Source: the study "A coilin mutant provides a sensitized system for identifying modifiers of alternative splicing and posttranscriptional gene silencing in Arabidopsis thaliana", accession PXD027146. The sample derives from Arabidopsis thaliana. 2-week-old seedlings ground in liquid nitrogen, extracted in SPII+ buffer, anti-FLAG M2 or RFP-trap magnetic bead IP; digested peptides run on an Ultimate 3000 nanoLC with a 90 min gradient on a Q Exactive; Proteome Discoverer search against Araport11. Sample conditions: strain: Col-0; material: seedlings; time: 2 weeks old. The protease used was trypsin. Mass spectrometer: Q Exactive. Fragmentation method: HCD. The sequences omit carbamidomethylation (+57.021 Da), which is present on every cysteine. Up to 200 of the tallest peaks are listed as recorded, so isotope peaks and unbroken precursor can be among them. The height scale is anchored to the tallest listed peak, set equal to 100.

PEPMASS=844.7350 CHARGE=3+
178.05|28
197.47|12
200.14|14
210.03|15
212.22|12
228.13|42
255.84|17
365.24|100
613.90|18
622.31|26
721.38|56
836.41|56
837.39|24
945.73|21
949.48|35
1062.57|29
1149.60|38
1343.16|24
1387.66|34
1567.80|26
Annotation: a2 at 200.14 | b2 at 228.13 | y4 at 622.31 | y5 at 721.38 | y6 at 836.41 | y7 at 949.48 | y8 at 1062.57 | y9 at 1149.60
Candidates, best first:
#1 VQYDPKECSFESLLDVFWNR: 90%
Mods: only the fixed ones
Formula: C115H166N28O35S
Mass error: +1.6 ppm
Precursor neutral mass: 2531.183 Da